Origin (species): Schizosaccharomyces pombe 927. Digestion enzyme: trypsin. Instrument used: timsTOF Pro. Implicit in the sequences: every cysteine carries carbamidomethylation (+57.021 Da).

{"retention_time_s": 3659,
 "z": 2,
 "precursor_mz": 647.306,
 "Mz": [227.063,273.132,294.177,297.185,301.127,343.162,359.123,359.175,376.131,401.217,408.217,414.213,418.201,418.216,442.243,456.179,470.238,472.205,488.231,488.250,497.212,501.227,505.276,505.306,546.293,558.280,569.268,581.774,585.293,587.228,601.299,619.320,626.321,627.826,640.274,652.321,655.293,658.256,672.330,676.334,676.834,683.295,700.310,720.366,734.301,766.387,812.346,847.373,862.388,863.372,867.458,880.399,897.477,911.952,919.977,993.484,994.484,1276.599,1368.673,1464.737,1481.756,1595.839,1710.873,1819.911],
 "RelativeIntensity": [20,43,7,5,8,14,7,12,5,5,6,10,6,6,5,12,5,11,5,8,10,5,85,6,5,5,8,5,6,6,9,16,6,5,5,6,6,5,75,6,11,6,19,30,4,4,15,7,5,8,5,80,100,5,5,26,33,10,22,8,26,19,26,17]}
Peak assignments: [(273.132, "a_2"), (294.177, "y_2"), (301.127, "b_2"), (376.131, "internal CTN"), (408.217, "y_3"), (414.213, "b_3"), (488.231, "y_8-H2O^2"), (488.250, "y_4-NH3"), (505.276, "y_4"), (581.774, "y_9-NH3^2"), (619.320, "y_5"), (658.256, "b_5-NH3"), (720.366, "y_6"), (862.388, "y_7-H2O"), (863.372, "y_7-NH3"), (880.399, "y_7"), (993.484, "y_8")]
Interpretation: NWICTNPNFK
How sure: 0.99
Modifications: only the fixed ones | Elemental formula: C58H84N16O16S | Monoisotopic mass: 1292.5972 Da | Protein match: Uncharacterized protein C29A4.17c (SPAC29A4.17c, O14020) | Protein positions: 124-133 | Order not shown by the fragments: N1-W2, F9-K10